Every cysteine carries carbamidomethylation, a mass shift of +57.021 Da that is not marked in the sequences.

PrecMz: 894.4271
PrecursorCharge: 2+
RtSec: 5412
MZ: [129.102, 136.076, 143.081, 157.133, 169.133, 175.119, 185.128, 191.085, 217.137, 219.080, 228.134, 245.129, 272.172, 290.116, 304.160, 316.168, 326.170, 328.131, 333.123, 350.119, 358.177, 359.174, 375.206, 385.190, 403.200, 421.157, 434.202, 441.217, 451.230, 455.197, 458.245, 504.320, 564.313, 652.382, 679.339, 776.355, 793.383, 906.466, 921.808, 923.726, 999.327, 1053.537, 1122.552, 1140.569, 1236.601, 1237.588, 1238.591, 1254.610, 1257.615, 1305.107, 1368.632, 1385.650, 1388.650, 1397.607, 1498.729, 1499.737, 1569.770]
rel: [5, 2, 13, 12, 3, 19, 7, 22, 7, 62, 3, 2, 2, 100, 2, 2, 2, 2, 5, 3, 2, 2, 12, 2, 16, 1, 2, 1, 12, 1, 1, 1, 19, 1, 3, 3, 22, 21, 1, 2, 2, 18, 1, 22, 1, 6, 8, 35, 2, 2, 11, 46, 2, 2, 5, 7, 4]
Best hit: no peptide assigned

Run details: Sample species: Bos taurus. Recorded for this sample: material: rumen fluid; extract: SDS lysate, in-gel tryptic digest. The protease here was trypsin. The instrument was Q Exactive HF.